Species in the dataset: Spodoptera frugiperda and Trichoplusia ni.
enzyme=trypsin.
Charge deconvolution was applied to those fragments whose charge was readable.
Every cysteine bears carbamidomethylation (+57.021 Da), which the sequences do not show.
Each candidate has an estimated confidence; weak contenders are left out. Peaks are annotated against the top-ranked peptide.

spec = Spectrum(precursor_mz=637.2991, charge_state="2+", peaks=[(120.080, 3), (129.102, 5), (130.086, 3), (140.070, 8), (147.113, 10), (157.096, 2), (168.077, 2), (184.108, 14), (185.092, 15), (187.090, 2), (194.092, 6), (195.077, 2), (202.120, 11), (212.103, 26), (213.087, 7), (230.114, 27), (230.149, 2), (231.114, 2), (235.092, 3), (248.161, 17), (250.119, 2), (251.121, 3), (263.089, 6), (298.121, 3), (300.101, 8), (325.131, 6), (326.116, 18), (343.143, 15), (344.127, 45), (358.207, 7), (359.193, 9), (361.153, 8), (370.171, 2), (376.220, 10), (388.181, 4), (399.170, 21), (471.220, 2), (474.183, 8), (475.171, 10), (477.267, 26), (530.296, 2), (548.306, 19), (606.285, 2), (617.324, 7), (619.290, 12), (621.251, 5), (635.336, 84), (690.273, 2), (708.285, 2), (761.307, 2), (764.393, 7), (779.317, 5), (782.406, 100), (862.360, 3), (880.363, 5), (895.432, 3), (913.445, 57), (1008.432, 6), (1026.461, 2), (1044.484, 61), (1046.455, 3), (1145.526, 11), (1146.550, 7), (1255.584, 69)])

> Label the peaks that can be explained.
{"y1": 147.113, "y2": 248.161, "y3": 376.220, "y4": 477.267, "y5": 548.306, "y6": 635.336, "y7": 782.406, "y8": 913.445, "y9": 1044.484, "y10": 1145.526, "b2": 230.114, "b3": 361.153, "y1-H2O": 129.102, "y1-NH3": 130.086, "y2-H2O": 230.149, "y3-H2O": 358.207, "y3-NH3": 359.193, "y5-H2O": 530.296, "y6-H2O": 617.324, "y7-H2O": 764.393, "y8-H2O": 895.432, "b2-H2O": 212.103, "b2-NH3": 213.087, "b3-H2O": 343.143, "b3-NH3": 344.127, "b4-H2O": 474.183, "b4-NH3": 475.171, "b5-H2O": 621.251, "b6-H2O": 708.285, "b7-H2O": 779.317, "b8-H2O": 880.363, "b9-H2O": 1008.432, "a2": 202.120, "internal-MM-CO": 235.092, "internal-MM": 263.089, "internal-SATQ": 388.181, "Imm-F": 120.080}

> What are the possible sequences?
QTMMFSATQTK (very strong, 99%)

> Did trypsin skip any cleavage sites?
Missed cleavages: none.